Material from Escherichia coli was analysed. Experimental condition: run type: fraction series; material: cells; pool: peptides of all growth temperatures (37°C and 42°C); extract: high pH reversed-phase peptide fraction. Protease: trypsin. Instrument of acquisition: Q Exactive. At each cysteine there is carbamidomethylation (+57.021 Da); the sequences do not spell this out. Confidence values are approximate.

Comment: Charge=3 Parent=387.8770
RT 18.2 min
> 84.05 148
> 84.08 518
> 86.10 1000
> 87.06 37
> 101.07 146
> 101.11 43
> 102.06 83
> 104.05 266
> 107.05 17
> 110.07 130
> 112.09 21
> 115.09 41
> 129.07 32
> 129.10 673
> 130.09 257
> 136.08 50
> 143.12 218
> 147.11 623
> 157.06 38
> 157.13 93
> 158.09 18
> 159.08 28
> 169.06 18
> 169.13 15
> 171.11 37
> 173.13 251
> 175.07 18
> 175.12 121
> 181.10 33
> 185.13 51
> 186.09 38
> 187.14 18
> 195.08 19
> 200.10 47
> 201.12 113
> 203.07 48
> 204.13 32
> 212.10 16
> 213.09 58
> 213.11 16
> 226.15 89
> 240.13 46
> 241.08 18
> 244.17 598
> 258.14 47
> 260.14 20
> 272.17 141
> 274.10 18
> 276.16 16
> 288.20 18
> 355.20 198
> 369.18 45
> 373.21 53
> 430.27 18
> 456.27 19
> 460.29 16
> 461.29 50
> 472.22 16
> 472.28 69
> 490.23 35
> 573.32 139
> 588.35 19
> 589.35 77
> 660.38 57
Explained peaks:
- y1-H2O, 129.10
- y1, 147.11
- y2, 244.17
- imm(K-NH3), 84.08
- imm(M), 104.05
- y1-NH3, 130.09
- y3-H2O, 355.20
- imm(E-H2O), 84.05
- y5, 573.32
- y2-H2O, 226.15
- imm(E), 102.06
- y4, 472.28
- y3, 373.21
- imm(K), 101.11
- b4, 490.23
- b2, 260.14
- b4-H2O, 472.22
Best hit: MKETVTVEPK [confident]
Calculated monoisotopic mass: 1160.6111 Da; Intensity explained: 53%; Backbone bonds with an ion: 7 of 9; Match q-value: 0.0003; Taxon: Escherichia coli; Precursor neutral mass: 1160.609 Da; Residues the ladder does not order: M1-K2, E3-T4